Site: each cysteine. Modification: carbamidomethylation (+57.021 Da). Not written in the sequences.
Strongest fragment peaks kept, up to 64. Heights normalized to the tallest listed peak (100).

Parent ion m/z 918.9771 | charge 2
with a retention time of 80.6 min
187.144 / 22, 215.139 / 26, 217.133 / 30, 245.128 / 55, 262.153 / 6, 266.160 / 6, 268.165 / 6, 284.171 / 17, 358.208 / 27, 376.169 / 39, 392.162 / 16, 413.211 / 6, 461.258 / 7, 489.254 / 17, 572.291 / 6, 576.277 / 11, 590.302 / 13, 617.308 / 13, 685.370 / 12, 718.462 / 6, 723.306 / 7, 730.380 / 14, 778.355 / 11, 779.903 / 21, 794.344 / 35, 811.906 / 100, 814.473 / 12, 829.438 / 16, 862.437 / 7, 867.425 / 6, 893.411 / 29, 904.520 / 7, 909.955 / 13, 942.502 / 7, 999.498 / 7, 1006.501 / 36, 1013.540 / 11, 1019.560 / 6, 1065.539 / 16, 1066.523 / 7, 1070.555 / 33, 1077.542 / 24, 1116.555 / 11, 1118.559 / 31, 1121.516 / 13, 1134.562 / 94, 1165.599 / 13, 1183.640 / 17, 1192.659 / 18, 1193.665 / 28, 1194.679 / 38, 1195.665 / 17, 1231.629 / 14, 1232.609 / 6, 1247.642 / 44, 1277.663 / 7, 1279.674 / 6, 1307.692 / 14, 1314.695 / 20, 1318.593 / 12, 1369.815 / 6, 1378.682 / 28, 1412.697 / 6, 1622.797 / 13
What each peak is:
  284.171 y2
  413.211 y3
  576.277 y4
  723.306 y5
  794.344 y6
  893.411 y7
  1006.501 y8
  1077.542 y9
  1134.562 y10
  1247.642 y11
  1378.682 y12
  1622.797 y14
  811.906 y14^2
  862.437 y15^2
  215.139 b2
  590.302 b5
  266.160 y2-18
  942.502 y8-64
  1013.540 y9-64
  1070.555 y10-64
  1116.555 y10-18
  1183.640 y11-64
  779.903 y14-64^2
  572.291 b5-18
  685.370 b6-18
  187.144 a2
  909.955 prec-18^2
  217.133 PF-28 internal
  245.128 PF internal
  376.169 PFM internal
  489.254 PFML internal
  617.308 PFMLGA internal
Candidate peptides: {"LTPFMLGALVAM(ox)YEHK": "high, 99%"}
Modified residues: oxidation on M12; Formula: C85H133N19O22S2; Precursor mass error: +4.5 ppm; Protein: Glucose-6-phosphate isomerase (GPI, P06744); Protein's organism: Homo sapiens

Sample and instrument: Sampled organism(s): Homo sapiens. Sample conditions: material: exosomes (extracellular vesicles) from AML blasts; clinical group: acute myeloid leukemia; method: LC-MS/MS, Q Exactive. Proteins were proteolysed with trypsin. Fragmented by HCD.